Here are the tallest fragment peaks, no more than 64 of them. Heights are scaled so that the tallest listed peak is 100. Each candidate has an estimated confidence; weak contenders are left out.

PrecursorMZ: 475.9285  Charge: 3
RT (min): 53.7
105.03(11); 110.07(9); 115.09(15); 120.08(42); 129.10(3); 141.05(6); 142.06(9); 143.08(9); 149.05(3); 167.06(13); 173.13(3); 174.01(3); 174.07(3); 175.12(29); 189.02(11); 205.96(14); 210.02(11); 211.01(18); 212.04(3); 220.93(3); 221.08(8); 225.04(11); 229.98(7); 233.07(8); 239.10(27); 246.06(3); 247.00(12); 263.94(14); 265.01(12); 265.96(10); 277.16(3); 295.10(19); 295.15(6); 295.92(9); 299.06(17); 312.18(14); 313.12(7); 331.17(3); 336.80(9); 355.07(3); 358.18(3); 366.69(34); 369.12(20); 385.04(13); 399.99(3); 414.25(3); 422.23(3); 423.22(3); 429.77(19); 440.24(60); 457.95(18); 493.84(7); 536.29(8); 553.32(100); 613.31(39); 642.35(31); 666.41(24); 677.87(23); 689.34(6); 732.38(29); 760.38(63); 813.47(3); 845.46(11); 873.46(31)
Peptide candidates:
* AAARENFLIQHR - 99%
Mods: none; Theoretical neutral mass: 1424.7637 Da; Error: -0.0 ppm; Share of listed intensity explained: 57%; Bond coverage: 8 of 11; Precursor neutral mass: 1424.764 Da; Order not shown by the fragments: A3-N6
Explained peaks: 553.32 -> y4, 760.38 -> b7, 440.24 -> y3, 120.08 -> Imm-F, 613.31 -> b6, 873.46 -> b8, 642.35 -> y10++, 175.12 -> y1, 732.38 -> a7, 666.41 -> y5, 677.87 -> y11++, 115.09 -> a2, 312.18 -> y2, 845.46 -> a8, 110.07 -> Imm-H, 143.08 -> b2, 536.29 -> y4-NH3, 295.15 -> y2-NH3, 277.16 -> y4++, 422.23 -> y3-H2O, 813.47 -> y6

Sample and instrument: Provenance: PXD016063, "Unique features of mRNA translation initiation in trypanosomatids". Species listed for the study: Leishmania tarentolae and Trypanosoma cruzi strain CL Brener. The peptides result from digestion with trypsin. MS used: Q Exactive.